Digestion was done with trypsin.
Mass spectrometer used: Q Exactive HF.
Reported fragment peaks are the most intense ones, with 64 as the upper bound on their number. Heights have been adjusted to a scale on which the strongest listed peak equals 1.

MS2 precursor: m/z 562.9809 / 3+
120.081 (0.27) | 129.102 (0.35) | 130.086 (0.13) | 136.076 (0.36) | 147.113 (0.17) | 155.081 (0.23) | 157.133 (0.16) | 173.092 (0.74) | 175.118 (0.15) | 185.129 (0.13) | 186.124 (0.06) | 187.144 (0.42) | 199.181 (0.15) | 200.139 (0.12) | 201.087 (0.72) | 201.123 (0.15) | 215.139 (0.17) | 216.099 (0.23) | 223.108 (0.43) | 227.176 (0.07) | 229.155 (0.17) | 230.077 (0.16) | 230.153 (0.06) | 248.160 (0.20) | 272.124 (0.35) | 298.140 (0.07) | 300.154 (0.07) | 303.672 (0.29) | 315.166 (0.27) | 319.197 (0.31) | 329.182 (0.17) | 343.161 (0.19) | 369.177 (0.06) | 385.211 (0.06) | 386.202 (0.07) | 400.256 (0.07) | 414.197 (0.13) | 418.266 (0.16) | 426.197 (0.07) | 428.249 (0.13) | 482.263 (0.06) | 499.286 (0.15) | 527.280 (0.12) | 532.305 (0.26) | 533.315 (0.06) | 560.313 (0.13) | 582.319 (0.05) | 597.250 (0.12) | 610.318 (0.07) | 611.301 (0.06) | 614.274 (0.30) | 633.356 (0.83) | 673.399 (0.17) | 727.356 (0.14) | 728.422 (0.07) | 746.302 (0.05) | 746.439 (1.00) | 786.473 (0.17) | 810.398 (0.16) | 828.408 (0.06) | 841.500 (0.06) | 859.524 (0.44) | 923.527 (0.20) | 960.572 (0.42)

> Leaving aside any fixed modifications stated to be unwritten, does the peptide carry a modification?
None.

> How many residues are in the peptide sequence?
16 residues long.

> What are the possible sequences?
AEALDNITILTNVATK
ID confidence: 99%

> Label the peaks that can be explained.
129.102 y1-H2O; 130.086 y1-NH3; 147.113 y1; 157.133 int. AL-CO; 173.092 a2; 185.129 int. AL; 187.144 int. IT-CO; 199.181 int. IL-CO; 201.087 b2; 201.123 y4-NH3²⁺; 215.139 int. IT; 216.099 int. TN; 227.176 int. IL; 230.077 int. DN; 230.153 y2-H2O; 248.160 y2; 272.124 b3; 300.154 int. ALD; 315.166 int. TNV; 319.197 y3; 329.182 int. NIT; 343.161 int. LDN; 385.211 b4; 386.202 int. TNVA; 400.256 y4-H2O; 414.197 int. ALDN; 418.266 y4; 428.249 int. LTNV; 532.305 y5; 597.250 b6-NH3; 614.274 b6; 633.356 y6; 727.356 b7; 728.422 y7-H2O; 746.439 y7; 810.398 b8-H2O; 828.408 b8; 859.524 y8; 960.572 y9

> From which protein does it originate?
Alkyl hydroperoxide reductase subunit F (ahpF, A0AAX1K4L4), residues 392 to 407 (other genes whose proteins hold it: 2).

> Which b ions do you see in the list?
b2, b3, b4, b6, b7 and b8.

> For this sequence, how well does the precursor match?
Calculated m/z 562.9806 implies an error of +0.5 ppm.

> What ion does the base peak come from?
The peak at m/z 746.439 is assigned to y7, which represents the last 7 residues (LTNVATK), charge 1+.